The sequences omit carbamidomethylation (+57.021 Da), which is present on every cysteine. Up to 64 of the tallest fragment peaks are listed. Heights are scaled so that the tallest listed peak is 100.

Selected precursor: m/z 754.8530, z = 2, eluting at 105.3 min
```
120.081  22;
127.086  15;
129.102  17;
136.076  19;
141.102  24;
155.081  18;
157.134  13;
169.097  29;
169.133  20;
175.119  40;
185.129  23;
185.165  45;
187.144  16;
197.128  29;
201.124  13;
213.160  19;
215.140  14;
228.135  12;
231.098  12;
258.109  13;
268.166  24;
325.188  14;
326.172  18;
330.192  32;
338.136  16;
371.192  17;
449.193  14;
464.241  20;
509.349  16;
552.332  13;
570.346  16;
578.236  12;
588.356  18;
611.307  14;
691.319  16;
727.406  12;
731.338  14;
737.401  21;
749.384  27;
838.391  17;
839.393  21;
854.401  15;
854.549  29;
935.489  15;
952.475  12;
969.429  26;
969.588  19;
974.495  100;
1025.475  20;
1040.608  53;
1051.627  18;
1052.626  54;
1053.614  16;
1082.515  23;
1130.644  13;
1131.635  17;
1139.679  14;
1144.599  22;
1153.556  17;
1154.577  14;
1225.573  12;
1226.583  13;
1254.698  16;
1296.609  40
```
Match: EEPAIDGWFTTDK
Confidence: fairly confident, 90%
Close rivals: none found
Modified residues: none | Mass error: +5.5 ppm | Share of listed intensity explained: 13% | Backbone bonds with an ion: 6 of 12 | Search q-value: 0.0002 | From protein: Conserved protein (Rv1628c, O06145) | Protein positions: 7-19 | Taxon: Mycobacterium tuberculosis | Neutral mass: 1507.691 Da | Residues the ladder does not order: E1-P3, G7-W8, T10-K13
Marked peaks: y4 = 464.241, y5 = 611.307, y7 = 854.401, y8 = 969.429, y9 = 1082.515, y10 = 1153.556, y1-H2O = 129.102, b3-H2O = 338.136, a2 = 231.098, immonium F = 120.081
Probably co-isolated: LVAGDTLFLEGCGR (2+), giving y1 = 175.119, b2 = 213.160, y4 = 449.193, y5 = 578.236, y6 = 691.319, y7 = 838.391

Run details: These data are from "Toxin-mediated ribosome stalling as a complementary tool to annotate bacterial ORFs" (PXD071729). Species of origin: Mycobacterium tuberculosis H37Rv. Protein digestion was performed with trypsin. Acquisition was done on Orbitrap Eclipse.